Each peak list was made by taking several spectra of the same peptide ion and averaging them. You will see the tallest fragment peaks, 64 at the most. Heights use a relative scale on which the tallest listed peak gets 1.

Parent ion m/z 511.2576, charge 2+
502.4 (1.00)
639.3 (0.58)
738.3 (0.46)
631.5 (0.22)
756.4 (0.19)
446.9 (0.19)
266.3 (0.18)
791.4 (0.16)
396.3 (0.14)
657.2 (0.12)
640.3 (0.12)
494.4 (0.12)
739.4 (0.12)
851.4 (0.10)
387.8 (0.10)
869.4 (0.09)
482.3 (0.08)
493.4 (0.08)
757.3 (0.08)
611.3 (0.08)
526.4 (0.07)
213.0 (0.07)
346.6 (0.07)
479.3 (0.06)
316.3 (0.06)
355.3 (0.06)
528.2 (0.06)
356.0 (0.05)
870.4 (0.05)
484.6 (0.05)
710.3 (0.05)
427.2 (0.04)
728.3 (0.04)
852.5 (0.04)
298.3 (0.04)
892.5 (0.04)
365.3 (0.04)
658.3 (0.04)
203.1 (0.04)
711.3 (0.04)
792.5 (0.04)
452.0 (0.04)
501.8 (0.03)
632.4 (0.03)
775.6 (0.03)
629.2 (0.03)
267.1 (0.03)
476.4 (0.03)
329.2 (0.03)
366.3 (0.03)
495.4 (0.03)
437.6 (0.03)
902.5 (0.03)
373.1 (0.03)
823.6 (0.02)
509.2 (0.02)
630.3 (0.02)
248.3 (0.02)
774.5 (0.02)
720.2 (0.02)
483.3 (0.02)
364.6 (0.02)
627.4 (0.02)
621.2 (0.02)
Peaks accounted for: p-H2O++ at 502.4, b(5)-H2O+ at 639.3, b(6)-H2O+ at 738.3, y(5)+ at 631.5, b(6)+ at 756.4, y(7)++ at 446.9, y(2)+ at 266.3, y(6)+ at 791.4, y(6)++ at 396.3, b(5)+ at 657.2, b(5)-H2O+ isotope at 640.3, y(4)+ at 494.4, b(6)-H2O+ isotope at 739.4, b(6)+ isotope at 757.3, b(2)-H2O+ at 213.0, y(5)++ at 316.3, b(4)+ at 528.2, a(6)+ at 728.3, y(7)+ at 892.5, y(3)+ at 365.3, b(5)+ isotope at 658.3, a(2)+ at 203.1, y(6)+ isotope at 792.5, y(5)+ isotope at 632.4, a(5)+ at 629.2, y(4)-H2O+ at 476.4, y(4)+ isotope at 495.4, b(3)-H2O+ at 373.1, y(2)-H2O+ at 248.3, y(6)-NH3+ at 774.5
Proposed peptide: ETC[Carbamidomethyl]HEVL[Label:13C(6)]K [almost certain, 99%]
Modifications: carbamidomethylation on C3 and a heavy SILAC label on L7 | Molecular formula: C36[13C]6H70N12O15S | Monoisotopic mass: 1020.5006 Da | Matched intensity: 73% | Organism: Escherichia coli | Residues whose order the peaks leave open: L7-K8

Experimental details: In terms of species, the sample is from Escherichia coli. These are HCD spectra. Low-resolution MS/MS; allow 0.5 m/z on fragment masses.